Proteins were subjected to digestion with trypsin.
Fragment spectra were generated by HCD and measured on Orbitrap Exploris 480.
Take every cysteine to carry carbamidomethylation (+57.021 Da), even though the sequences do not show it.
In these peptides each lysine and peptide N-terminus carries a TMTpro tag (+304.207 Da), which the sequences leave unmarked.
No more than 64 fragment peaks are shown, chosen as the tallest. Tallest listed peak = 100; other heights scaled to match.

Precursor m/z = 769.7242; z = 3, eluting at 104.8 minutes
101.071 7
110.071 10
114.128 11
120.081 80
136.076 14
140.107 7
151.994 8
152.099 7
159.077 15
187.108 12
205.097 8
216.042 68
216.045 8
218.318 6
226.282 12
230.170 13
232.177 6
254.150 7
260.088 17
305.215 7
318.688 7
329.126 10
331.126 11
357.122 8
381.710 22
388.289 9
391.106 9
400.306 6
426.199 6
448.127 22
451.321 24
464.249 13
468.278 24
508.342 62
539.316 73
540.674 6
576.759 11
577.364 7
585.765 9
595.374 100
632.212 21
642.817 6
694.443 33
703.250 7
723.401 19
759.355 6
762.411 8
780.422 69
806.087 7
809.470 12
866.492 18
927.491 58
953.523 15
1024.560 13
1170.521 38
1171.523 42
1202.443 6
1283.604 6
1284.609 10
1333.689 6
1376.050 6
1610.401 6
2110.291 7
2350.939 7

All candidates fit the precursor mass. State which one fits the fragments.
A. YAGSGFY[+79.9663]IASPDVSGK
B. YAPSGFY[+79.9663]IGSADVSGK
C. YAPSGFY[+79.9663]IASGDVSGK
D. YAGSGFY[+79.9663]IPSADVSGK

Answer: C
The b and y ion matches total 7 for A, 13 for B, 15 for C and 7 for D.

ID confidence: 99%
Peak identities: 120.081 is F immonium, 136.076 is Y immonium, 159.077 is int(AS), 187.108 is int(VS), 205.097 is int(GF), 216.042 is Y(ph) immonium, 260.088 is int(SGD), 305.215 is intact tag, 329.126 is int(Y[+79.9663]I-CO), 331.126 is int(ASGD), 357.122 is int(Y[+79.9663]I), 391.106 is int(FY[+79.9663]), 448.127 is int(GFY[+79.9663]), 451.321 is y(1), 468.278 is b(1), 508.342 is y(2), 539.316 is b(2), 577.364 is y(3)-H2O, 595.374 is y(3), 632.212 is int(PSGFY[+79.9663]), 694.443 is y(4), 723.401 is b(4), 762.411 is b(5)-H2O, 780.422 is b(5), 809.470 is y(5), 866.492 is y(6), 927.491 is b(6), 953.523 is y(7), 1024.560 is y(8), 1170.521 is b(7), 1171.523 is b(7) isotope, 1283.604 is b(8), 1284.609 is b(8) isotope